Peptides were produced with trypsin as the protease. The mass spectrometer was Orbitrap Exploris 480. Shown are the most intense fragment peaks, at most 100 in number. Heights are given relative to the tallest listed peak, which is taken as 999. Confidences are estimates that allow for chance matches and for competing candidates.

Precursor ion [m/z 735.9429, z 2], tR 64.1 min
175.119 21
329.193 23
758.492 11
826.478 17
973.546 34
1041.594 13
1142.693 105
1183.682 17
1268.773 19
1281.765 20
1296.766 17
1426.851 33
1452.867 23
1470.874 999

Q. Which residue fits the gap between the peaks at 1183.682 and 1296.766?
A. The interval measures 113.084 and matches leucine or isoleucine (L/I), residue mass 113.084.

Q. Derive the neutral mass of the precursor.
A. It is 1469.871 Da, since (m/z − 1.00728) × 2 gives that value.

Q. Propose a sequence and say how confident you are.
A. ATRPTSVIFPLIR
Assignment confidence: 99%

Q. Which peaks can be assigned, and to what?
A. 175.119: y1, 758.492: y6, 1142.693: y10, 329.193: b3, 826.478: b8, 973.546: b9, 1183.682: b11, 1296.766: b12, 1281.765: y11-NH3, 1268.773: a12, 1470.874: parent

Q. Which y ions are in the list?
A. y1, y6 and y10.